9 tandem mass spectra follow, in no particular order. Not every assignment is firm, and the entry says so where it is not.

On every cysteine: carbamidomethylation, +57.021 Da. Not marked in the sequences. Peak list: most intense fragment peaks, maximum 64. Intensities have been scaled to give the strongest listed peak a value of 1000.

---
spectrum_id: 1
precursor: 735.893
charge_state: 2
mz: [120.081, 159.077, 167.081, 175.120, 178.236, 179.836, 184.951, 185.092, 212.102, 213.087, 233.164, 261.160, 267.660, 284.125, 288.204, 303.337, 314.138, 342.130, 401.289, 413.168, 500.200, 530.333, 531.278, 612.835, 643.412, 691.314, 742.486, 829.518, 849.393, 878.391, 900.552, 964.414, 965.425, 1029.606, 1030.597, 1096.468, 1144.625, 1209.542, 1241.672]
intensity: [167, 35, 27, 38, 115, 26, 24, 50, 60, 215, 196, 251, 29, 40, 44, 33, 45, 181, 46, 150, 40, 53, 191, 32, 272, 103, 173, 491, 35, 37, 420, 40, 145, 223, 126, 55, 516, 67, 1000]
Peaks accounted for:
  159.077 b2
  175.120 y1
  185.092 internal PD-CO
  212.102 b3-H2O
  213.087 internal PD
  284.125 internal APD
  288.204 y2
  342.130 internal PDE
  401.289 y3
  413.168 internal APDE
  500.200 internal PDEAS
  530.333 y4
  612.835 y11-NH3++
  643.412 y5
  742.486 y6
  829.518 y7
  900.552 y8
  1029.606 y9
  1144.625 y10
  1241.672 y11
Proposed peptide: ASAPDEASVLELLR
Assignment confidence: 99%
Lower-ranked matches: nothing close
Monoisotopic mass: 1469.7726 Da
Explained intensity: 70%

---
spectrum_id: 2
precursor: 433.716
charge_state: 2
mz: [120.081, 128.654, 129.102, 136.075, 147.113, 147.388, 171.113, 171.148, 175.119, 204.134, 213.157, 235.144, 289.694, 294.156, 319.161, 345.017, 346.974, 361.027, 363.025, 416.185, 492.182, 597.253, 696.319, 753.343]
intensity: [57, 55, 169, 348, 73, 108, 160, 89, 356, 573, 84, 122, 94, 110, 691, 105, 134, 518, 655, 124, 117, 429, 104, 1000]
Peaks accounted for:
  129.102 y1-H2O
  136.075 immonium Y
  147.113 y1
  171.113 b2
  204.134 y2
  319.161 y3
  597.253 y5
  696.319 y6
  753.343 y7
Proposed peptide: IGVYDN[Deamidated]GK
Assignment confidence: 99%
Lower-ranked matches: nothing close
Monoisotopic mass: 865.4181 Da
Explained intensity: 57%

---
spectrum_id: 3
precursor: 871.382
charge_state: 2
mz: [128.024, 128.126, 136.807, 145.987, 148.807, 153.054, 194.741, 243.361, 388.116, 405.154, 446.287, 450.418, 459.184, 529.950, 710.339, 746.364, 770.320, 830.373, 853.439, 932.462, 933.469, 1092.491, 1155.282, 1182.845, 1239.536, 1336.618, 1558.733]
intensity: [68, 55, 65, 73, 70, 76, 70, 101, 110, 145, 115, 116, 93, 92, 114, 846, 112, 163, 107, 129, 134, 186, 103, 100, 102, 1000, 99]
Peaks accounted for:
  388.116 b3-NH3
  746.364 y6
  932.462 y8
  933.469 y8 iso1
  1092.491 y9
  1336.618 y11
Proposed peptide: QEM[Oxidation]PFCSVPCVQSR at M+1
Assignment confidence: 90%
Lower-ranked matches: nothing close
Monoisotopic mass: 1739.7429 Da
Explained intensity: 54%

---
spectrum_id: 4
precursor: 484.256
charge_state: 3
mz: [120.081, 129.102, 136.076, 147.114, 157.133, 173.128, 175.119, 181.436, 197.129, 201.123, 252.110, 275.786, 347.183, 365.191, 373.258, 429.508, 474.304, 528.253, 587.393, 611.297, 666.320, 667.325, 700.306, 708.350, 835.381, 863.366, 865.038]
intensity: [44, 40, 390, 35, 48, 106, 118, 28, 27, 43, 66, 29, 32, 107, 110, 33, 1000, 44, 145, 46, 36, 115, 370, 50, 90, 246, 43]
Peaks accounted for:
  136.076 immonium Y
  173.128 internal TV-CO
  175.119 y1
  201.123 internal TV
  252.110 b2
  347.183 b3-H2O
  365.191 b3
  373.258 y3
  474.304 y4
  528.253 b4
  587.393 y5
  700.306 b6
  863.366 b7
Proposed peptide: HNIYGDYITVVR at M+1
Assignment confidence: 99%
Lower-ranked matches: nothing close
Monoisotopic mass: 1448.7412 Da
Explained intensity: 81%

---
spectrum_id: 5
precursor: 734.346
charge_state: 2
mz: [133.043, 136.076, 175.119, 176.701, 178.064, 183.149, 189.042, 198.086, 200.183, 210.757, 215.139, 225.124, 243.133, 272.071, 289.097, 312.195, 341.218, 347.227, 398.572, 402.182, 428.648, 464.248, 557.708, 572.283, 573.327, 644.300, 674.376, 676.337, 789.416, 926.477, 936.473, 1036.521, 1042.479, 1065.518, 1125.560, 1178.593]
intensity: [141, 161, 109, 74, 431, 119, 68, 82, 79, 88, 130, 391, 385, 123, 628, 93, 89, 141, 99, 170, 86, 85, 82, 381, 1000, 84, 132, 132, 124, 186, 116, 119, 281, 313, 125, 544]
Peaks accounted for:
  133.043 a1
  215.139 internal LE-CO
  225.124 internal LE-H2O
  243.133 internal LE
  272.071 b2-NH3
  289.097 b2
  347.227 y3
  402.182 b3
  573.327 y5
  674.376 y6
  936.473 y8
  1065.518 y9
  1178.593 y10
Proposed peptide: CQLEDFTPESLK at M+1
Assignment confidence: 99%
Lower-ranked matches: nothing close
Monoisotopic mass: 1465.6759 Da
Explained intensity: 57%

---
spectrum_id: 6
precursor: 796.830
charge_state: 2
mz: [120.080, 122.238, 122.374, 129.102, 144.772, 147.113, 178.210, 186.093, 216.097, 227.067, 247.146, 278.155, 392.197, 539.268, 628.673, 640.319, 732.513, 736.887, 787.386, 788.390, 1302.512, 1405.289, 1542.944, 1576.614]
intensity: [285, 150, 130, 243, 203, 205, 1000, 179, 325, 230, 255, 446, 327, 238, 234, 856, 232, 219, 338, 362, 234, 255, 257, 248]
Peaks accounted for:
  120.080 immonium F
  129.102 y1-H2O
  147.113 y1
  216.097 a2
  227.067 b2-NH3
  278.155 y2
  392.197 y3
  539.268 y4
  640.319 y5
  787.386 y6
  788.390 y6 iso1
Proposed peptide: QDSNDNMFTFNMK at M+1
Assignment confidence: 99%
Lower-ranked matches: nothing close
Monoisotopic mass: 1590.6443 Da
Explained intensity: 52%

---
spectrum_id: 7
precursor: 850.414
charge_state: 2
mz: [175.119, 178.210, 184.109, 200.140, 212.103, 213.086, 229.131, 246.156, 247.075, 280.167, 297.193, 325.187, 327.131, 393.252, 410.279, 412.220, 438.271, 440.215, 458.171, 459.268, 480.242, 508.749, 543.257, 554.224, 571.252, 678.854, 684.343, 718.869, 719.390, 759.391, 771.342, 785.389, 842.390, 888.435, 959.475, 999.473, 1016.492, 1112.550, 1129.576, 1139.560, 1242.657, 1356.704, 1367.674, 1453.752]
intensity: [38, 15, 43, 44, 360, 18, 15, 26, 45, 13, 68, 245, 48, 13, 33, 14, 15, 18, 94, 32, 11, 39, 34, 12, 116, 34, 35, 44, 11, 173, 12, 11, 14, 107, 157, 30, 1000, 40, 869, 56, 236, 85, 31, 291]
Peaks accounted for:
  175.119 y1
  184.109 internal PN-CO
  212.103 internal PN
  213.086 internal DP
  229.131 y2-NH3
  246.156 y2
  247.075 b2
  325.187 internal PNI
  327.131 internal DPN
  438.271 internal PNII
  440.215 internal DPNI
  458.171 b4
  459.268 y4
  480.242 y8++
  508.749 y9++
  543.257 a5
  554.224 b5-NH3
  571.252 b5
  678.854 y12++
  684.343 b6
  718.869 y13-NH3++
  759.391 y6
  888.435 y7
  959.475 y8
  999.473 y9-NH3
  1016.492 y9
  1112.550 y10-NH3
  1129.576 y10
  1242.657 y11
  1356.704 y12
  1453.752 y13
Proposed peptide: MDPNIIGAEHYNVAR
Assignment confidence: 99%
Lower-ranked matches: nothing close
Monoisotopic mass: 1698.8148 Da
Explained intensity: 93%

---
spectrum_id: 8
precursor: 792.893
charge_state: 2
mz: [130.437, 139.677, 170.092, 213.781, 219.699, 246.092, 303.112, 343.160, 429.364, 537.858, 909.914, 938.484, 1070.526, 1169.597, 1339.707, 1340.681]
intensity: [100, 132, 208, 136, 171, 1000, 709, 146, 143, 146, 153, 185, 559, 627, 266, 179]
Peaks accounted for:
  246.092 b2
  303.112 b3
  938.484 y8-NH3
  1070.526 y9
  1169.597 y10
  1339.707 y12
Proposed peptide: NMGLVN[Deamidated]QVLSSMYK
Assignment confidence: 75%
Lower-ranked matches: NMGLVNQ[Deamidated]VLSSMYK - 5%
The doubt is over which residue is modified.

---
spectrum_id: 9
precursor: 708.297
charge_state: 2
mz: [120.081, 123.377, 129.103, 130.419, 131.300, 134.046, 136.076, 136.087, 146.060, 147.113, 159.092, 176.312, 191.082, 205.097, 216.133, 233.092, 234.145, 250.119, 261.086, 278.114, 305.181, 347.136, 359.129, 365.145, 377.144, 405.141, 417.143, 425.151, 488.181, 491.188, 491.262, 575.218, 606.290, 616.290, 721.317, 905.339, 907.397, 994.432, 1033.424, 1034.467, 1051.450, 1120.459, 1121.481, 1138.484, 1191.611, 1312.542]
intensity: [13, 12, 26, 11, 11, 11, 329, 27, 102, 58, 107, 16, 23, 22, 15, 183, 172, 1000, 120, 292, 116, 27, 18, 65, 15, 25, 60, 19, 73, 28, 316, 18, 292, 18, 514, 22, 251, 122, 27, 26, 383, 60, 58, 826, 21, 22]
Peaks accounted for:
  129.103 y1-H2O
  136.076 immonium Y
  147.113 y1
  159.092 immonium W
  216.133 y2-H2O
  234.145 y2
  250.119 a2
  261.086 b2-NH3
  278.114 b2
  305.181 y3
  347.136 b3-H2O
  365.145 b3
  405.141 b4-NH3
  417.143 internal WN[Deamidated]D
  488.181 internal N[Deamidated]DWA
  491.188 b5-H2O
  491.262 y4
  606.290 y5
  721.317 y6
  907.397 y7
  994.432 y8
  1051.450 y9
  1138.484 y10
Proposed peptide: NYSGSWN[Deamidated]DWASK
Assignment confidence: 99%
Lower-ranked matches: nothing close
Monoisotopic mass: 1414.5790 Da
Explained intensity: 87%

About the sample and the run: The study's record names Spodoptera frugiperda and Trichoplusia ni. The peptides result from digestion with trypsin. Where isotope peaks gave a fragment's charge, it was converted to its singly charged m/z.